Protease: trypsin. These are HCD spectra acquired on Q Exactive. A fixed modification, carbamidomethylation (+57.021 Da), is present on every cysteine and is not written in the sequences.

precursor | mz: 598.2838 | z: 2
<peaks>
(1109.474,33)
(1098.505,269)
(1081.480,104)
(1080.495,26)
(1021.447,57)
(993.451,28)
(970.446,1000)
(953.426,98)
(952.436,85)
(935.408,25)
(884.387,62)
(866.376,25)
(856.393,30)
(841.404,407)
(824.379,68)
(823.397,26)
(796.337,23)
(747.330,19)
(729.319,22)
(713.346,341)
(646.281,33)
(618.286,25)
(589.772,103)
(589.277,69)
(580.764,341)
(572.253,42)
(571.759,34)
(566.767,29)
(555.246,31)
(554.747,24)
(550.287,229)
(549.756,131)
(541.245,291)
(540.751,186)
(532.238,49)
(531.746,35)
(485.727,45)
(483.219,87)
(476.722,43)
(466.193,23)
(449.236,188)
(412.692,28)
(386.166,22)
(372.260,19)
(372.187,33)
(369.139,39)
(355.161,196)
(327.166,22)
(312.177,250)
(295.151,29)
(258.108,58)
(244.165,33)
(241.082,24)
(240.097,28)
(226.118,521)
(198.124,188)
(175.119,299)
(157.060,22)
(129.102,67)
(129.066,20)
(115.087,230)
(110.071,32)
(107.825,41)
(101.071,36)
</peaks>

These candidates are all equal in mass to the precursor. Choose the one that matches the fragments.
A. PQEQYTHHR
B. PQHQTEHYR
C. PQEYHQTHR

A fits best. Matched b and y ions: 17 for A, 7 for B and 11 for C.

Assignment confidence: very high
Fragment assignments:
175.119: y1
312.177: y2
449.236: y3
550.287: y4
713.346: y5
841.404: y6
970.446: y7
485.727: y7(2+)
1098.505: y8
549.756: y8(2+)
226.118: b2
355.161: b3
483.219: b4
646.281: b5
747.330: b6
884.387: b7
1021.447: b8
295.151: y2-17
823.397: y6-18
824.379: y6-17
412.692: y6-17(2+)
952.436: y7-18
953.426: y7-17
476.722: y7-18(2+)
1080.495: y8-18
1081.480: y8-17
540.751: y8-18(2+)
541.245: y8-17(2+)
466.193: b4-17
729.319: b6-18
866.376: b7-18
198.124: a2
327.166: a3
618.286: a5
856.393: a7
993.451: a8
589.277: prec-18(2+)
589.772: prec-17(2+)
240.097: internal-QE-18
258.108: internal-QE
386.166: internal-QEQ
101.071: imm Q
110.071: imm H